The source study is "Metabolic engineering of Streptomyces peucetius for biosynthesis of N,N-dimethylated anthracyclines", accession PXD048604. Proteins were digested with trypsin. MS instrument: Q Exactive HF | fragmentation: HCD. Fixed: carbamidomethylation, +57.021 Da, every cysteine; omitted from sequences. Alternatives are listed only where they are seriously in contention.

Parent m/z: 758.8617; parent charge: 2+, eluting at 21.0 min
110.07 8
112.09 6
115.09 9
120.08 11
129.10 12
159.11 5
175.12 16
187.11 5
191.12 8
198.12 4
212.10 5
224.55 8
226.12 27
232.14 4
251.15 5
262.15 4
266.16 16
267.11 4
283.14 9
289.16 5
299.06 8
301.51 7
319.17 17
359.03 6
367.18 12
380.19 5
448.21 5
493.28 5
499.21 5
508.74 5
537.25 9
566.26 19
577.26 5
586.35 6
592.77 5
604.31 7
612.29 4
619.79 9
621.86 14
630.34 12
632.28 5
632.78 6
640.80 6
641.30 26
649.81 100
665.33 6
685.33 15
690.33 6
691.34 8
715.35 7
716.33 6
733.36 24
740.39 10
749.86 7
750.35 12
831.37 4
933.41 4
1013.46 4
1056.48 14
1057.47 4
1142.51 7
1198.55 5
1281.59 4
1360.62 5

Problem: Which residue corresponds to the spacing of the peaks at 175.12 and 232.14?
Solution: Gap 57.02: glycine (G), residue mass 57.02.

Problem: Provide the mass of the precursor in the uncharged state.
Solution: Result 1515.709 Da; calc: (m/z − 1.00728) × 2.

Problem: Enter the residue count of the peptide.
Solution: Its length is 14 residues.

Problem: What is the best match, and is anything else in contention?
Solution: FAPQGPADERESGR 99%

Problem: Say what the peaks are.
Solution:
175.12: y1
232.14: y2
319.17: y3
448.21: y4
604.31: y5
733.36: y6
508.74: y9(2+)
537.25: y10(2+)
649.81: y12(2+)
685.33: y13(2+)
1198.55: b11
715.35: y6-H2O
716.33: y6-NH3
1056.48: y10-NH3
592.77: y11-NH3(2+)
1281.59: y12-NH3
640.80: y12-H2O(2+)
641.30: y12-NH3(2+)
191.12: a2
749.86: p-H2O(2+)
750.35: p-NH3(2+)
198.12: int. PQ-CO
226.12: int. PQ
283.14: int. PQG
380.19: int. PQGP
566.26: int. PQGPAD
112.09: Imm-R-NH3
120.08: Imm-F

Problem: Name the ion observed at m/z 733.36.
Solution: Ion: y6. m/z: 733.36. Corresponds to the last 6 residues (ERESGR), charge 1+.

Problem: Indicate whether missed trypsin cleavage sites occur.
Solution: Total missed: 1 (after R10).

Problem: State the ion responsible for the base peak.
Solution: Peak at m/z 649.81, assigned y12(2+): the last 12 residues (PQGPADERESGR), charge 2+.

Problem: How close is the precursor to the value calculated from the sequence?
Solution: Theoretical m/z = 758.8606, thus error = +1.5 ppm.